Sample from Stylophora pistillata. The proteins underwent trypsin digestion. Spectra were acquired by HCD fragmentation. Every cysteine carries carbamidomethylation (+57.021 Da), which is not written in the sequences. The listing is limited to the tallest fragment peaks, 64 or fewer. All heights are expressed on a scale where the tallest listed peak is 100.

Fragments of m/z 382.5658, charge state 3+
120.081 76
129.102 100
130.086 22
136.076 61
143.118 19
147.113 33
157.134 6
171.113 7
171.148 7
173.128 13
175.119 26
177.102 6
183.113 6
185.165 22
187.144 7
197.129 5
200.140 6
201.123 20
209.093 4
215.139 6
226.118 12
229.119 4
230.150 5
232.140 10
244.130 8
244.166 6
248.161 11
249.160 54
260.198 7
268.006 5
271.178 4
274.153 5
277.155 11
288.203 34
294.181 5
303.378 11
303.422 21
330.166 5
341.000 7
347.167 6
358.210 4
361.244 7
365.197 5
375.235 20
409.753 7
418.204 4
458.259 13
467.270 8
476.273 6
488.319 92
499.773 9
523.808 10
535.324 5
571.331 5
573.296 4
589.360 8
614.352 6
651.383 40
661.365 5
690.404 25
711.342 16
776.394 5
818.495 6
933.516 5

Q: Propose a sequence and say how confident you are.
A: VLDKTLDITK - firm, 99%

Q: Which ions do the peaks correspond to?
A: y1-H2O+ = 129.102, y1-NH3+ = 130.086, y1+ = 147.113, a2+ = 185.165, y2-H2O+ = 230.150, y2+ = 248.161, y3+ = 361.244, y7++ = 409.753, y4-H2O+ = 458.259, y8++ = 467.270, y4+ = 476.273, y9++ = 523.808, y5+ = 589.360, y6+ = 690.404, y7+ = 818.495, y8+ = 933.516